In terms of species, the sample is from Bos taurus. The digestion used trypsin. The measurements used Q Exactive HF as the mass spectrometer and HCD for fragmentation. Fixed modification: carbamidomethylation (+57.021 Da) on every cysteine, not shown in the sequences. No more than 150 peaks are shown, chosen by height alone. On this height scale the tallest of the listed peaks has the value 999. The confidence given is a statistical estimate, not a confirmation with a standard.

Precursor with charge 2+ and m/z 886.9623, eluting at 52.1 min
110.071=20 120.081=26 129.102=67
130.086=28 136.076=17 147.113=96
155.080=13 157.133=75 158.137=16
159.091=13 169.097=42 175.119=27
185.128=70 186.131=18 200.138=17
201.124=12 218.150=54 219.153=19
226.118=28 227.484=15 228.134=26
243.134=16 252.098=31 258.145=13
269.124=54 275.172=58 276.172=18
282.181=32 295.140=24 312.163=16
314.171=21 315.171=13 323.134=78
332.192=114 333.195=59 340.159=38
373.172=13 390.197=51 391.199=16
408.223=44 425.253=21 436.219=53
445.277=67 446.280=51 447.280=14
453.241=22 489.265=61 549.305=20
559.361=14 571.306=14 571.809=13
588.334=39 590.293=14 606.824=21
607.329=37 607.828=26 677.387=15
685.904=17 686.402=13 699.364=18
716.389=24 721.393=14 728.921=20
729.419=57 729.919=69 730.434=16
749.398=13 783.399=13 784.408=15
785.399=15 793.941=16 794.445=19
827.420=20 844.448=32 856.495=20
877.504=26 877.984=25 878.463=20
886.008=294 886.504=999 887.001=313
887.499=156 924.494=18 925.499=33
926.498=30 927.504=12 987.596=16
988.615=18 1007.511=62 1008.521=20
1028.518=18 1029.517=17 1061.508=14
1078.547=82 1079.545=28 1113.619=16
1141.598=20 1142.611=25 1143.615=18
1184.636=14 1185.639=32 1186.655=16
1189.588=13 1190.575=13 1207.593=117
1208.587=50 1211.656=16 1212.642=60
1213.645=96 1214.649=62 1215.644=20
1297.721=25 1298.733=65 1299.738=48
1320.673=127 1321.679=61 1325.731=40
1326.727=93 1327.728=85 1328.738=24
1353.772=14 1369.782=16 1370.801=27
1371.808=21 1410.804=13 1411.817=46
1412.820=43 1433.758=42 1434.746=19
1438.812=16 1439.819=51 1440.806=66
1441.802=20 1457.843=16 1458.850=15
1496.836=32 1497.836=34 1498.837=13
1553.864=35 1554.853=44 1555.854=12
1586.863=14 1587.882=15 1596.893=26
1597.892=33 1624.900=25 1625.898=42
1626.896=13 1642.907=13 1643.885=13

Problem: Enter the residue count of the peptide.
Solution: Residue count: 16.

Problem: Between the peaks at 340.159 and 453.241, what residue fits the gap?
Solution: The match is leucine or isoleucine (L/I): gap 113.082, residue mass 113.084.

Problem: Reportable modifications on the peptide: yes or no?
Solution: The answer is no.

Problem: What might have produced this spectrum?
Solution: NGPALLEAYQQVVNEK 0.99

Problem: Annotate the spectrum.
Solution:
m/z 1320.673: y11
m/z 1207.593: y10
m/z 147.113: y1
m/z 1078.547: y9
m/z 323.134: b4-NH3
m/z 129.102: y1-H2O
m/z 1007.511: y8
m/z 1321.679: y11 13C
m/z 489.265: y4
m/z 269.124: b3
m/z 436.219: b5-NH3
m/z 390.197: y3
m/z 1208.587: y10 13C
m/z 1433.758: y12
m/z 588.334: y5
m/z 340.159: b4
m/z 282.181: int. PAL
m/z 844.448: y7
m/z 252.098: b3-NH3
m/z 1079.545: y9 13C
m/z 226.118: int. GPA
m/z 130.086: y1-NH3
m/z 716.389: y6
m/z 453.241: b5
m/z 314.171: int. LEA
m/z 827.420: y7-NH3
m/z 1008.521: y8 13C
m/z 549.305: b6-NH3
m/z 699.364: y6-NH3
m/z 136.076: Imm-Y
m/z 391.199: y3 13C
m/z 312.163: a4
m/z 571.306: y5-NH3
m/z 1189.588: y10-H2O
m/z 373.172: y3-NH3
m/z 1190.575: y10-NH3
m/z 258.145: y2-H2O

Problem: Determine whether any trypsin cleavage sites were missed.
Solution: Missed cleavages: none.

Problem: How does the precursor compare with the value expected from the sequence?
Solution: Expected m/z 886.9625; deviation -0.2 ppm.

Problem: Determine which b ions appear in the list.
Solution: b3, b4 and b5.